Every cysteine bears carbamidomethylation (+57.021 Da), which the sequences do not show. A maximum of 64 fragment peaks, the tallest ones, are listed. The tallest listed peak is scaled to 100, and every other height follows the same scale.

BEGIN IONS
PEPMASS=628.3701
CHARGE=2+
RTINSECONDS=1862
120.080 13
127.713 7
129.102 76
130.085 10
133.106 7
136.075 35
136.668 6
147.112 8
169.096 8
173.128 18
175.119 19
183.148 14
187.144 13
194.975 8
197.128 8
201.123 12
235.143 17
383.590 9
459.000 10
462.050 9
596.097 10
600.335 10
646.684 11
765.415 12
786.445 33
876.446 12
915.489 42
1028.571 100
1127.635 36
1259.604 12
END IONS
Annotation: 175.119: y1, 786.445: y7, 915.489: y8, 1028.571: y9, 1127.635: y10
ID: KVLEANIEALR, almost certain
Modified residues: none | Precursor mass error: -3.1 ppm | From protein: non-specific serine/threonine protein kinase (Fjoh_4008, A5FCQ4) | Position in protein: 519-529 | Organism: Flavobacterium johnsoniae

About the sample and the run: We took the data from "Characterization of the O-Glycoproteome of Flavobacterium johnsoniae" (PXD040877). Organism(s): Flavobacterium johnsoniae UW101. The sample: strain: UW101; extract: SDS-PAGE gel bands, trypsin digest. Digestion protease: trypsin. Recorded on Orbitrap Fusion Lumos.